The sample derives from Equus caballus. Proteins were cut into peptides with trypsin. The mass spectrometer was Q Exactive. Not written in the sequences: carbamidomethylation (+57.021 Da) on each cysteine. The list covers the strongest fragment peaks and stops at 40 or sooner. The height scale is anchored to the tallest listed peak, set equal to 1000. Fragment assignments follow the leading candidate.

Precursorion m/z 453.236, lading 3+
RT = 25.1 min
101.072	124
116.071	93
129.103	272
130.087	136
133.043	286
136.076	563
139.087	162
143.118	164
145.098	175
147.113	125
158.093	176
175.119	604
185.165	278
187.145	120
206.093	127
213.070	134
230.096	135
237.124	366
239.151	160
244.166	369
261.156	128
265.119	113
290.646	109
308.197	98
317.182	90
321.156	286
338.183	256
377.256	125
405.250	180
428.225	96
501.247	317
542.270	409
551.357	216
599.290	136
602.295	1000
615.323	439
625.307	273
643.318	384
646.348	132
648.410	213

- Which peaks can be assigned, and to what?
  136.076 immonium Y, 158.093 y(1)-17, 175.119 y(1), 237.124 int(TY-28), 239.151 b(2)-17, 265.119 int(TY), 321.156 y(2)-17, 338.183 y(2), 428.225 b(4), 501.247 y(3), 542.270 b(5), 602.295 y(4), 615.323 a(6), 625.307 b(6)-18, 643.318 b(6)

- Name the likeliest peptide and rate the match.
  VRDGNTLTYYR
Match confidence: 0.99

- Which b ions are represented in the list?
  b4, b5 and b6.

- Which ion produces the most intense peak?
  It is y(4) at m/z 602.295: the last 4 residues (TYYR), charge 1+.

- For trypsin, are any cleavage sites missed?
  1, on the C-terminal side of R2.